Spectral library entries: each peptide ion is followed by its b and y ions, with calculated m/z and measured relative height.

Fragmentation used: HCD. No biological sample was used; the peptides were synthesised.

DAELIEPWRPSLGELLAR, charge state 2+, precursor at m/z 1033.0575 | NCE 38
peak_mz=1110.558, RelativeIntensity=5.7, label=b(9)
peak_mz=975.544, RelativeIntensity=64.5, label=y(17)++
peak_mz=955.557, RelativeIntensity=72.1, label=y(9)
peak_mz=875.504, RelativeIntensity=24.0, label=y(15)++
peak_mz=697.899, RelativeIntensity=76.8, label=y(12)++
peak_mz=658.388, RelativeIntensity=4.6, label=y(6)
peak_mz=542.282, RelativeIntensity=13.9, label=b(5)
peak_mz=472.324, RelativeIntensity=26.6, label=y(4)
peak_mz=429.198, RelativeIntensity=48.8, label=b(4)
peak_mz=316.114, RelativeIntensity=100.0, label=b(3)
peak_mz=187.071, RelativeIntensity=28.9, label=b(2)
peak_mz=175.119, RelativeIntensity=72.1, label=y(1)

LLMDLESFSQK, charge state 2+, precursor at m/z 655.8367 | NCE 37
peak_mz=1197.582, RelativeIntensity=11.7, label=y(10)
peak_mz=1084.498, RelativeIntensity=88.0, label=y(9)
peak_mz=953.457, RelativeIntensity=71.4, label=y(8)
peak_mz=838.430, RelativeIntensity=51.0, label=y(7)
peak_mz=725.346, RelativeIntensity=49.5, label=y(6)
peak_mz=596.304, RelativeIntensity=79.6, label=y(5)
peak_mz=509.272, RelativeIntensity=33.3, label=y(4)
peak_mz=473.243, RelativeIntensity=9.3, label=b(4)
peak_mz=362.203, RelativeIntensity=76.9, label=y(3)
peak_mz=275.171, RelativeIntensity=16.8, label=y(2)
peak_mz=227.175, RelativeIntensity=100.0, label=b(2)
peak_mz=147.113, RelativeIntensity=18.8, label=y(1)

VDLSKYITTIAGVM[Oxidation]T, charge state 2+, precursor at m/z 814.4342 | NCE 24
peak_mz=1361.767, RelativeIntensity=19.3, label=b(13)
peak_mz=1300.682, RelativeIntensity=1.2, label=y(12)
peak_mz=1262.699, RelativeIntensity=8.0, label=b(12)
peak_mz=1213.650, RelativeIntensity=1.0, label=y(11)
peak_mz=1205.678, RelativeIntensity=13.6, label=b(11)
peak_mz=1134.641, RelativeIntensity=15.1, label=b(10)
peak_mz=1085.555, RelativeIntensity=1.2, label=y(10)
peak_mz=1021.556, RelativeIntensity=8.7, label=b(9)
peak_mz=922.491, RelativeIntensity=1.3, label=y(9)
peak_mz=920.509, RelativeIntensity=8.9, label=b(8)
peak_mz=819.461, RelativeIntensity=24.4, label=b(7)
peak_mz=809.407, RelativeIntensity=10.2, label=y(8)
peak_mz=754.905, RelativeIntensity=5.6, label=b(14)++
peak_mz=708.360, RelativeIntensity=6.6, label=y(7)
peak_mz=707.387, RelativeIntensity=3.3, label=y(13)++
peak_mz=706.377, RelativeIntensity=7.2, label=b(6)
peak_mz=681.387, RelativeIntensity=7.2, label=b(13)++
peak_mz=650.844, RelativeIntensity=0.4, label=y(12)++
peak_mz=631.853, RelativeIntensity=15.2, label=b(12)++
peak_mz=607.312, RelativeIntensity=11.9, label=y(6)
peak_mz=603.342, RelativeIntensity=4.8, label=b(11)++
peak_mz=567.824, RelativeIntensity=2.4, label=b(10)++
peak_mz=543.314, RelativeIntensity=7.4, label=b(5)
peak_mz=511.282, RelativeIntensity=1.1, label=b(9)++
peak_mz=494.228, RelativeIntensity=40.6, label=y(5)
peak_mz=423.191, RelativeIntensity=21.0, label=y(4)
peak_mz=415.219, RelativeIntensity=3.3, label=b(4)
peak_mz=410.234, RelativeIntensity=0.6, label=b(7)++
peak_mz=366.169, RelativeIntensity=8.9, label=y(3)
peak_mz=328.187, RelativeIntensity=2.6, label=b(3)
peak_mz=267.101, RelativeIntensity=100.0, label=y(2)
peak_mz=215.103, RelativeIntensity=2.0, label=b(2)
peak_mz=120.066, RelativeIntensity=0.2, label=y(1)

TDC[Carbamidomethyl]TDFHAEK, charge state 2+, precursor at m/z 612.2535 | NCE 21
peak_mz=1077.394, RelativeIntensity=14.1, label=b(9)
peak_mz=1007.425, RelativeIntensity=42.0, label=y(8)
peak_mz=948.352, RelativeIntensity=6.8, label=b(8)
peak_mz=877.315, RelativeIntensity=6.2, label=b(7)
peak_mz=847.394, RelativeIntensity=33.6, label=y(7)
peak_mz=746.347, RelativeIntensity=17.3, label=y(6)
peak_mz=631.320, RelativeIntensity=16.1, label=y(5)
peak_mz=561.730, RelativeIntensity=36.4, label=y(9)++
peak_mz=504.216, RelativeIntensity=100.0, label=y(8)++
peak_mz=484.251, RelativeIntensity=6.9, label=y(4)
peak_mz=377.113, RelativeIntensity=11.5, label=b(3)
peak_mz=347.193, RelativeIntensity=13.2, label=y(3)
peak_mz=276.155, RelativeIntensity=4.2, label=y(2)
peak_mz=217.082, RelativeIntensity=23.4, label=b(2)
peak_mz=147.113, RelativeIntensity=12.2, label=y(1)

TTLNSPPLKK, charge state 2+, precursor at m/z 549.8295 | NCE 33
peak_mz=997.604, RelativeIntensity=5.0, label=y(9)
peak_mz=896.556, RelativeIntensity=78.5, label=y(8)
peak_mz=824.451, RelativeIntensity=2.0, label=b(8)
peak_mz=783.472, RelativeIntensity=95.9, label=y(7)
peak_mz=669.429, RelativeIntensity=58.4, label=y(6)
peak_mz=614.314, RelativeIntensity=0.7, label=b(6)
peak_mz=582.397, RelativeIntensity=100.0, label=y(5)
peak_mz=517.262, RelativeIntensity=4.0, label=b(5)
peak_mz=499.306, RelativeIntensity=10.1, label=y(9)++
peak_mz=485.345, RelativeIntensity=15.7, label=y(4)
peak_mz=448.782, RelativeIntensity=18.2, label=y(8)++
peak_mz=430.230, RelativeIntensity=4.1, label=b(4)
peak_mz=392.240, RelativeIntensity=4.9, label=y(7)++
peak_mz=388.292, RelativeIntensity=3.1, label=y(3)
peak_mz=335.218, RelativeIntensity=1.1, label=y(6)++
peak_mz=316.187, RelativeIntensity=3.0, label=b(3)
peak_mz=291.702, RelativeIntensity=1.2, label=y(5)++
peak_mz=275.208, RelativeIntensity=15.1, label=y(2)
peak_mz=203.103, RelativeIntensity=50.9, label=b(2)
peak_mz=147.113, RelativeIntensity=16.4, label=y(1)

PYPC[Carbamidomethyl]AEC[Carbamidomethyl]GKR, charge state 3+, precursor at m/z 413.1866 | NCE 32
peak_mz=977.429, RelativeIntensity=2.7, label=y(8)
peak_mz=880.376, RelativeIntensity=86.8, label=y(7)
peak_mz=720.346, RelativeIntensity=79.0, label=y(6)
peak_mz=718.286, RelativeIntensity=0.8, label=b(6)
peak_mz=649.309, RelativeIntensity=27.8, label=y(5)
peak_mz=589.244, RelativeIntensity=1.4, label=b(5)
peak_mz=570.750, RelativeIntensity=5.3, label=y(9)++
peak_mz=520.266, RelativeIntensity=33.3, label=y(4)
peak_mz=518.207, RelativeIntensity=3.4, label=b(4)
peak_mz=489.218, RelativeIntensity=100.0, label=y(8)++
peak_mz=440.692, RelativeIntensity=35.0, label=y(7)++
peak_mz=360.677, RelativeIntensity=4.3, label=y(6)++
peak_mz=360.235, RelativeIntensity=15.0, label=y(3)
peak_mz=325.158, RelativeIntensity=1.0, label=y(5)++
peak_mz=303.214, RelativeIntensity=2.0, label=y(2)
peak_mz=261.123, RelativeIntensity=18.7, label=b(2)
peak_mz=260.637, RelativeIntensity=5.0, label=y(4)++
peak_mz=180.621, RelativeIntensity=0.5, label=y(3)++
peak_mz=175.119, RelativeIntensity=27.1, label=y(1)

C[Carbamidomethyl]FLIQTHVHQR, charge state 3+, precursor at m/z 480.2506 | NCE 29
peak_mz=905.470, RelativeIntensity=24.2, label=y(7)
peak_mz=777.411, RelativeIntensity=35.2, label=y(6)
peak_mz=676.364, RelativeIntensity=28.3, label=y(5)
peak_mz=639.857, RelativeIntensity=25.1, label=y(10)++
peak_mz=566.323, RelativeIntensity=100.0, label=y(9)++
peak_mz=539.305, RelativeIntensity=26.7, label=y(4)
peak_mz=509.781, RelativeIntensity=74.5, label=y(8)++
peak_mz=453.239, RelativeIntensity=24.2, label=y(7)++
peak_mz=440.236, RelativeIntensity=36.7, label=y(3)
peak_mz=421.190, RelativeIntensity=14.4, label=b(3)
peak_mz=389.209, RelativeIntensity=13.5, label=y(6)++
peak_mz=338.686, RelativeIntensity=11.8, label=y(5)++
peak_mz=308.106, RelativeIntensity=32.7, label=b(2)
peak_mz=303.178, RelativeIntensity=9.2, label=y(2)
peak_mz=175.119, RelativeIntensity=22.6, label=y(1)

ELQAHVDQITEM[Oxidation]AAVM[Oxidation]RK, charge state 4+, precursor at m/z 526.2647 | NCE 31
peak_mz=967.470, RelativeIntensity=4.3, label=y(8)
peak_mz=921.442, RelativeIntensity=7.6, label=b(8)
peak_mz=838.427, RelativeIntensity=13.5, label=y(7)
peak_mz=830.911, RelativeIntensity=3.5, label=y(14)++
peak_mz=762.381, RelativeIntensity=20.7, label=y(13)++
peak_mz=712.847, RelativeIntensity=20.3, label=y(12)++
peak_mz=706.330, RelativeIntensity=3.3, label=b(12)++
peak_mz=691.392, RelativeIntensity=31.7, label=y(6)
peak_mz=658.336, RelativeIntensity=8.1, label=y(17)+++
peak_mz=655.334, RelativeIntensity=4.3, label=y(11)++
peak_mz=620.642, RelativeIntensity=3.7, label=y(16)+++
peak_mz=620.355, RelativeIntensity=30.3, label=y(5)
peak_mz=591.305, RelativeIntensity=26.8, label=y(10)++
peak_mz=577.955, RelativeIntensity=20.6, label=y(15)+++
peak_mz=554.276, RelativeIntensity=18.1, label=y(14)+++
peak_mz=549.318, RelativeIntensity=22.3, label=y(4)
peak_mz=534.762, RelativeIntensity=100.0, label=y(9)++
peak_mz=484.239, RelativeIntensity=20.5, label=y(8)++
peak_mz=450.249, RelativeIntensity=13.4, label=y(3)
peak_mz=419.717, RelativeIntensity=30.9, label=y(7)++
peak_mz=356.844, RelativeIntensity=3.1, label=y(9)+++
peak_mz=346.200, RelativeIntensity=3.4, label=y(6)++
peak_mz=310.681, RelativeIntensity=2.2, label=y(5)++
peak_mz=303.214, RelativeIntensity=3.1, label=y(2)
peak_mz=275.163, RelativeIntensity=1.9, label=y(4)++
peak_mz=243.134, RelativeIntensity=17.1, label=b(2)
peak_mz=147.113, RelativeIntensity=8.5, label=y(1)

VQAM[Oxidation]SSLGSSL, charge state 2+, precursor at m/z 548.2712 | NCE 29
peak_mz=790.376, RelativeIntensity=14.7, label=b(8)
peak_mz=733.355, RelativeIntensity=11.1, label=b(7)
peak_mz=620.271, RelativeIntensity=14.2, label=b(6)
peak_mz=476.271, RelativeIntensity=5.9, label=y(5)
peak_mz=446.207, RelativeIntensity=9.5, label=b(4)
peak_mz=363.187, RelativeIntensity=6.4, label=y(4)
peak_mz=306.166, RelativeIntensity=5.0, label=y(3)
peak_mz=299.171, RelativeIntensity=9.4, label=b(3)
peak_mz=228.134, RelativeIntensity=28.8, label=b(2)
peak_mz=219.134, RelativeIntensity=100.0, label=y(2)
peak_mz=132.102, RelativeIntensity=42.6, label=y(1)

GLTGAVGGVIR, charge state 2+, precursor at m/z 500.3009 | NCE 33
peak_mz=829.489, RelativeIntensity=42.5, label=y(9)
peak_mz=728.441, RelativeIntensity=60.6, label=y(8)
peak_mz=671.420, RelativeIntensity=28.7, label=y(7)
peak_mz=600.383, RelativeIntensity=65.0, label=y(6)
peak_mz=556.309, RelativeIntensity=0.7, label=b(7)
peak_mz=501.314, RelativeIntensity=100.0, label=y(5)
peak_mz=499.287, RelativeIntensity=2.0, label=b(6)
peak_mz=444.293, RelativeIntensity=11.7, label=y(4)
peak_mz=415.248, RelativeIntensity=2.6, label=y(9)++
peak_mz=400.219, RelativeIntensity=7.8, label=b(5)
peak_mz=387.271, RelativeIntensity=1.5, label=y(3)
peak_mz=364.724, RelativeIntensity=0.3, label=y(8)++
peak_mz=336.214, RelativeIntensity=0.9, label=y(7)++
peak_mz=329.182, RelativeIntensity=5.1, label=b(4)
peak_mz=300.695, RelativeIntensity=2.7, label=y(6)++
peak_mz=288.203, RelativeIntensity=3.7, label=y(2)
peak_mz=272.160, RelativeIntensity=8.8, label=b(3)
peak_mz=175.119, RelativeIntensity=11.2, label=y(1)
peak_mz=171.113, RelativeIntensity=23.1, label=b(2)

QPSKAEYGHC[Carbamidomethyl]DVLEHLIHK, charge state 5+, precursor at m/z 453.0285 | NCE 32
peak_mz=889.525, RelativeIntensity=17.9, label=y(7)
peak_mz=776.441, RelativeIntensity=26.5, label=y(6)
peak_mz=729.370, RelativeIntensity=18.1, label=y(12)++
peak_mz=647.399, RelativeIntensity=52.7, label=y(5)
peak_mz=632.329, RelativeIntensity=36.0, label=y(10)++
peak_mz=607.630, RelativeIntensity=15.9, label=y(15)+++
peak_mz=552.314, RelativeIntensity=13.0, label=y(9)++
peak_mz=540.937, RelativeIntensity=32.5, label=y(13)+++
peak_mz=510.340, RelativeIntensity=57.9, label=y(4)
peak_mz=494.801, RelativeIntensity=12.2, label=y(8)++
peak_mz=486.582, RelativeIntensity=23.8, label=y(12)+++
peak_mz=467.575, RelativeIntensity=19.7, label=y(11)+++
peak_mz=445.266, RelativeIntensity=20.6, label=y(7)++
peak_mz=397.256, RelativeIntensity=50.0, label=y(3)
peak_mz=324.203, RelativeIntensity=38.0, label=y(5)++
peak_mz=284.172, RelativeIntensity=83.5, label=y(2)
peak_mz=221.126, RelativeIntensity=19.1, label=b(4)++
peak_mz=147.113, RelativeIntensity=100.0, label=y(1)

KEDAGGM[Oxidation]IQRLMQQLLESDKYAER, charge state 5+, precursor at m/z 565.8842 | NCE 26
peak_mz=1110.543, RelativeIntensity=2.6, label=y(9)
peak_mz=997.458, RelativeIntensity=4.7, label=y(8)
peak_mz=868.416, RelativeIntensity=5.7, label=y(7)
peak_mz=858.432, RelativeIntensity=6.0, label=b(15)++
peak_mz=818.371, RelativeIntensity=1.9, label=b(8)
peak_mz=801.890, RelativeIntensity=29.8, label=b(14)++
peak_mz=740.376, RelativeIntensity=8.2, label=y(12)++
peak_mz=737.861, RelativeIntensity=33.1, label=b(13)++
peak_mz=707.709, RelativeIntensity=42.2, label=y(17)+++
peak_mz=705.287, RelativeIntensity=18.1, label=b(7)
peak_mz=682.343, RelativeIntensity=5.2, label=b(18)+++
peak_mz=676.346, RelativeIntensity=29.0, label=y(11)++
peak_mz=673.831, RelativeIntensity=46.6, label=b(12)++
peak_mz=670.014, RelativeIntensity=40.0, label=y(16)+++
peak_mz=666.357, RelativeIntensity=3.8, label=y(5)
peak_mz=627.328, RelativeIntensity=11.4, label=y(15)+++
peak_mz=612.317, RelativeIntensity=53.7, label=y(10)++
peak_mz=608.311, RelativeIntensity=28.5, label=b(11)++
peak_mz=572.624, RelativeIntensity=1.6, label=b(15)+++
peak_mz=558.252, RelativeIntensity=35.4, label=b(6)
peak_mz=555.775, RelativeIntensity=100.0, label=y(9)++
peak_mz=551.769, RelativeIntensity=13.0, label=b(10)++
peak_mz=538.262, RelativeIntensity=8.2, label=y(4)
peak_mz=534.929, RelativeIntensity=7.3, label=b(14)+++
peak_mz=501.230, RelativeIntensity=2.7, label=b(5)
peak_mz=499.233, RelativeIntensity=28.5, label=y(8)++
peak_mz=492.243, RelativeIntensity=10.1, label=b(13)+++
peak_mz=444.209, RelativeIntensity=1.8, label=b(4)
peak_mz=434.712, RelativeIntensity=13.5, label=y(7)++
peak_mz=409.689, RelativeIntensity=1.9, label=b(8)++
peak_mz=408.547, RelativeIntensity=1.3, label=y(10)+++
peak_mz=405.877, RelativeIntensity=1.1, label=b(11)+++
peak_mz=375.199, RelativeIntensity=4.6, label=y(3)
peak_mz=373.172, RelativeIntensity=1.3, label=b(3)
peak_mz=370.852, RelativeIntensity=3.2, label=y(9)+++
peak_mz=368.182, RelativeIntensity=6.7, label=b(10)+++
peak_mz=353.147, RelativeIntensity=17.5, label=b(7)++
peak_mz=333.682, RelativeIntensity=3.4, label=y(5)++
peak_mz=279.630, RelativeIntensity=1.4, label=b(6)++
peak_mz=175.119, RelativeIntensity=4.5, label=y(1)

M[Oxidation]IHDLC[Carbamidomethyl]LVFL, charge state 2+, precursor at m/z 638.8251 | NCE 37
peak_mz=998.480, RelativeIntensity=15.3, label=b(8)
peak_mz=899.411, RelativeIntensity=49.7, label=b(7)
peak_mz=786.327, RelativeIntensity=100.0, label=b(6)
peak_mz=626.297, RelativeIntensity=49.5, label=b(5)
peak_mz=513.213, RelativeIntensity=42.4, label=b(4)
peak_mz=398.186, RelativeIntensity=17.8, label=b(3)
peak_mz=393.667, RelativeIntensity=8.4, label=b(6)++
peak_mz=313.652, RelativeIntensity=2.7, label=b(5)++
peak_mz=279.170, RelativeIntensity=71.9, label=y(2)
peak_mz=261.127, RelativeIntensity=2.5, label=b(2)
peak_mz=132.102, RelativeIntensity=14.3, label=y(1)